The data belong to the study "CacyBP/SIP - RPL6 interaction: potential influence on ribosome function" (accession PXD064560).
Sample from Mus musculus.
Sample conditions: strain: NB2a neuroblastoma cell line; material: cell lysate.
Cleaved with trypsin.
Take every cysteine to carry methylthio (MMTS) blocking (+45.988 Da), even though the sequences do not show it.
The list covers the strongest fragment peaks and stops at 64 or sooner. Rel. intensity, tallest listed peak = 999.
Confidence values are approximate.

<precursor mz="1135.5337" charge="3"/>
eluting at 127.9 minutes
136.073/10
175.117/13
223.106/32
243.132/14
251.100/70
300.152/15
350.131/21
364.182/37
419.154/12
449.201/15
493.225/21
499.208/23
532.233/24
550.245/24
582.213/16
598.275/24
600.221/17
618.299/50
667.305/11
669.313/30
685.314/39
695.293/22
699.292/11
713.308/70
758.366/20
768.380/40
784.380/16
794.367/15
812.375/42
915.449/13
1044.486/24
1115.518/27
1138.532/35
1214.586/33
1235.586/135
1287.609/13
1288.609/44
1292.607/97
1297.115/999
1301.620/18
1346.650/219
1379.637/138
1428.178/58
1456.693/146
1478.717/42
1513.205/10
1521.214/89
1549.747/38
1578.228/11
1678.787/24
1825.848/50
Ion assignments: 175.117 is y(1); 758.366 is y(6); 1138.532 is y(10); 1235.586 is y(11); 618.299 is y(11) 2+; 1292.607 is y(12); 1379.637 is y(13); 1478.717 is y(14); 1549.747 is y(15); 1678.787 is y(16); 1825.848 is y(17); 1297.115 is y(25) 2+; 1346.650 is y(26) 2+; 1428.178 is y(27) 2+; 1456.693 is y(28) 2+; 1521.214 is y(29) 2+; 251.100 is b(2); 364.182 is b(3); 493.225 is b(4); 550.245 is b(5); 713.308 is b(6); 812.375 is b(7); 1288.609 is y(25)-NH3 2+; 532.233 is b(5)-H2O; 695.293 is b(6)-H2O; 794.367 is b(7)-H2O; 223.106 is a(2); 685.314 is a(6); 784.380 is a(7); 243.132 is IE internal; 300.152 is IEG internal; 350.131 is EGY internal; 449.201 is EGYV internal; 499.208 is PSQAD internal; 598.275 is PSQADV internal; 136.073 is Imm-Y
Peptide call: SYIEGYVPSQADVAVFEAVSGPPPADLCHALR
P(correct): 99%
Monoisotopic mass: 3403.6217 Da
Mass error: -12.5 ppm
Matched intensity: 91%
Precursor neutral mass: 3403.579 Da
Order not fixed by the main ion series: S1-Y2, P8-V15, P23-D26, L27-L31